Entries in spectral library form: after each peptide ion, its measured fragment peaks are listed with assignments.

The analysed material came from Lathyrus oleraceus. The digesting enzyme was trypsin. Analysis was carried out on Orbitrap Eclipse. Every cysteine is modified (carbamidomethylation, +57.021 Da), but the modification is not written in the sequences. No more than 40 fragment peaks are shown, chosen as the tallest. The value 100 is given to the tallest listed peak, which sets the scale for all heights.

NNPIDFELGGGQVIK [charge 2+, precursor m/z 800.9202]
[
* 1162.608 / 100 y(11)+
* 658.389 / 59 y(7)+
* 1047.582 / 53 y(10)+
* 686.878 / 46 y(13)++
* 771.473 / 46 y(8)+
* 1372.744 / 44 y(13)+
* 900.515 / 42 y(9)+
* 183.149 / 38 int. PI-CO
* 326.171 / 30 int. PID
* 229.093 / 28 b(2)+
* 1275.694 / 21 y(12)+
* 120.081 / 20 Imm-F
* 212.067 / 17 b(2)-NH3+
* 721.337 / 17
* 184.072 / 16
* 601.368 / 14 y(6)+
* 602.284 / 13 int. PIDFE
* 1226.671 / 11
* 195.040 / 11
* 260.197 / 11 y(2)+
* 147.113 / 10 y(1)+
* 309.120 / 10 b(3)-NH3+
* 520.205 / 9
* 792.408 / 9 parent-NH3++
* 537.231 / 9 b(5)-NH3+
* 211.144 / 8 int. PI
* 473.241 / 8 int. PIDF
* 715.368 / 8 int. PIDFEL
* 1113.553 / 8
* 411.236 / 8
* 326.139 / 8
* 1014.493 / 7
* 945.520 / 7
* 1144.603 / 6 y(11)-H2O+
* 422.204 / 6 b(4)-NH3+
* 167.045 / 6
* 129.102 / 6 y(1)-H2O+
* 903.429 / 6
* 359.266 / 6 y(3)+
* 944.515 / 6
]
Certainty: 99%